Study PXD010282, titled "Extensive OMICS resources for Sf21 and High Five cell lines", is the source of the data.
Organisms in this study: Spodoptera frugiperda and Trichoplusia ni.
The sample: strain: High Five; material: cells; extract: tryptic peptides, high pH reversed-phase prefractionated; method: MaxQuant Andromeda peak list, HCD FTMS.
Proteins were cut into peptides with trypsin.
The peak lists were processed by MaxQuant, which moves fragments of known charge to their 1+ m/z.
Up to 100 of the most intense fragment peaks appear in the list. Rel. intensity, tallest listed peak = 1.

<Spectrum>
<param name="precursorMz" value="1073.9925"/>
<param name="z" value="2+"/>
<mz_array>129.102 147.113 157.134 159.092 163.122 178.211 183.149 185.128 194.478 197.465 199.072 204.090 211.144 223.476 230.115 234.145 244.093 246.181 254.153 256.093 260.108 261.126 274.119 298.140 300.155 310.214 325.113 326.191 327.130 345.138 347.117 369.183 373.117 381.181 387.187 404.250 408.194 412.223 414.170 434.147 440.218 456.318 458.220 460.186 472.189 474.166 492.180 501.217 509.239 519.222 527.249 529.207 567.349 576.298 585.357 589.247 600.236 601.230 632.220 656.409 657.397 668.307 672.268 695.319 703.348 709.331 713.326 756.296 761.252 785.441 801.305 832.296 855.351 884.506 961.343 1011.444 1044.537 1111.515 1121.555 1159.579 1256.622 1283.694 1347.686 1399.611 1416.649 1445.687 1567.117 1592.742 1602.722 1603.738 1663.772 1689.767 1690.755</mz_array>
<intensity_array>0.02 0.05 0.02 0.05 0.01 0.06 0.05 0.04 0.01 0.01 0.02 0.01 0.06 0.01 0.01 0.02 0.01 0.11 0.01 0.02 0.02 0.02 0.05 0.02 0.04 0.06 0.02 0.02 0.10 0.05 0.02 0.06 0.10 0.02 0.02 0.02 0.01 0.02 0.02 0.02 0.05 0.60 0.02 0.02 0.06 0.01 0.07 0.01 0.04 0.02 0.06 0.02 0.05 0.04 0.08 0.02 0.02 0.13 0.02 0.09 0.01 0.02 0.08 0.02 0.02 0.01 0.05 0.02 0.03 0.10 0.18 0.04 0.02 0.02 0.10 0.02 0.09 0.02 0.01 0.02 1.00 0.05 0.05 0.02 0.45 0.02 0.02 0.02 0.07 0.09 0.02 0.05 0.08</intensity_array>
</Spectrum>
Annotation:
147.113  y1+ +K
246.181  y2+ +V
456.318  y4+ +PI
585.357  y5+ +E
656.409  y6+ +A
785.441  y7+ +E
884.506  y8+ +V
1044.537  y9+ +C[+57.0215]
1159.579  y10+ +D
1256.622  y11+ +P
1416.649  y12+ +C[+57.0215]
1602.722  y13+ +W
1689.767  y14+ +S
185.128  b2+ +LA
300.155  b3+ +D
458.220  b5+ +GT
129.102  y1-H2O+
567.349  y5-H2O+
1399.611  y12-NH3+
440.218  b5-H2O+
527.249  b6-H2O+
713.326  b7-H2O+
157.134  a2+
183.149  int PI-CO
211.144  int PI
244.093  int ADG
260.108  int C[+57.0215]V
274.119  int SW
298.140  int AEP
310.214  int PIV
345.138  int ADGT
347.117  int WC[+57.0215]
373.117  int C[+57.0215]PD
434.147  int SWC[+57.0215]
460.186  int C[+57.0215]VEA
472.189  int PDC[+57.0215]V
601.230  int PDC[+57.0215]VE
672.268  int PDC[+57.0215]VEA
159.092  imm W
1603.738  y13+ isotope
Putative peptide: LADGTSWC[+57.0215]PDC[+57.0215]VEAEPIVK
Assignment confidence: 0.99
Mods: carbamidomethylation on C8 and carbamidomethylation on C11 | Theoretical neutral mass: 2145.9711 Da | Precursor error: -0.3 ppm | Intensity explained: 71% | Bond coverage: 15 of 18 | From protein: Thioredoxin domain-containing protein 17 (LOC113508756, A0A7E5X5B1) | Precursor neutral mass: 2145.970 Da | Residues whose order the peaks leave open: L1-A2, G4-T5, P16-I17